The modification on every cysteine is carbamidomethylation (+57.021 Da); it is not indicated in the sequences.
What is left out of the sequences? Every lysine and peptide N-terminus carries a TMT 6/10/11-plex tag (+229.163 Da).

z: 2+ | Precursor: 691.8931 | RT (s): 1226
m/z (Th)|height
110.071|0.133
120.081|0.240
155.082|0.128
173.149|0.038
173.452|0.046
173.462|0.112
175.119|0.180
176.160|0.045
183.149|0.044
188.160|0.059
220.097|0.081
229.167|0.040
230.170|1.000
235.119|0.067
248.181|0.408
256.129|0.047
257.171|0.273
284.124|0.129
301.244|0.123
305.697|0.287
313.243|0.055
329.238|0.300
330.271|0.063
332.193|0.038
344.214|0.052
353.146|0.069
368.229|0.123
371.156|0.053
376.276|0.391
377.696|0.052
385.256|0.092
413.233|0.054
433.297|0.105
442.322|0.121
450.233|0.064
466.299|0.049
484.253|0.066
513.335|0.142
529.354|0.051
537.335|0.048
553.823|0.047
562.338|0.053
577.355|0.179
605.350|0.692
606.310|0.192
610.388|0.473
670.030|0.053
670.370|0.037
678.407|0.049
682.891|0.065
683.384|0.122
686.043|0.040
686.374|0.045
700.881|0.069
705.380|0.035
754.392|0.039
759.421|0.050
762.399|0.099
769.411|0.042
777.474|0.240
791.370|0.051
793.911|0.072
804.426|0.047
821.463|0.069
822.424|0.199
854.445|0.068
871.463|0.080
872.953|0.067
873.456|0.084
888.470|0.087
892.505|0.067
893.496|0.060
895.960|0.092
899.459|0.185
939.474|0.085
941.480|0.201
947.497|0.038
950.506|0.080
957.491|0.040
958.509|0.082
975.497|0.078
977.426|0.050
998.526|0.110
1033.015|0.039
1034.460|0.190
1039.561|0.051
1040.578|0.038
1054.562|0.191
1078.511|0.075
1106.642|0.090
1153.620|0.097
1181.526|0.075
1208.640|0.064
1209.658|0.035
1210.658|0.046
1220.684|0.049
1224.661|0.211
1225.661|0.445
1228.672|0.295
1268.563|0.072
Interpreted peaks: 175.119 -> y1; 385.256 -> y3; 678.407 -> y6; 777.474 -> y7; 892.505 -> y8; 1039.561 -> y9; 344.214 -> b1; 606.310 -> b3; 705.380 -> b4; 762.399 -> b5; 899.459 -> b6; 450.233 -> b6²⁺; 998.526 -> b7; 368.229 -> y3-NH3; 871.463 -> a6; 682.891 -> p-H2O²⁺; 683.384 -> p-NH3²⁺; 110.071 -> immonium H; 120.081 -> immonium F; 230.170 -> cleaved tag
Assignment: NFDVGHVPIR
ID confidence: 99%
Modifications: only the fixed ones; Chemical formula: C60[13C]4H100N17[15N]O16; Calculated mass: 1381.7669 Da; Precursor mass error: +3.4 ppm; Explained intensity: 26%; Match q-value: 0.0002
Looks chimeric with: VISYEEGK, 2+, precursor 691.90. Ions: 376.276 -> y1; 433.297 -> y2; 442.322 -> b2; 529.354 -> b3; 562.338 -> y3; 821.463 -> b5; 854.445 -> y5; 941.480 -> y6; 950.506 -> b6; 1054.562 -> y7

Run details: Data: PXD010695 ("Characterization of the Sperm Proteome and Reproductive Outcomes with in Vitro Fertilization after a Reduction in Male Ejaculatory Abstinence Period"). The sample originates from Homo sapiens. Recorded for this sample: material: sperm from semen; clinical group: normal. Proteolysis: trypsin. Fragment spectra were generated by HCD and measured on Orbitrap Fusion.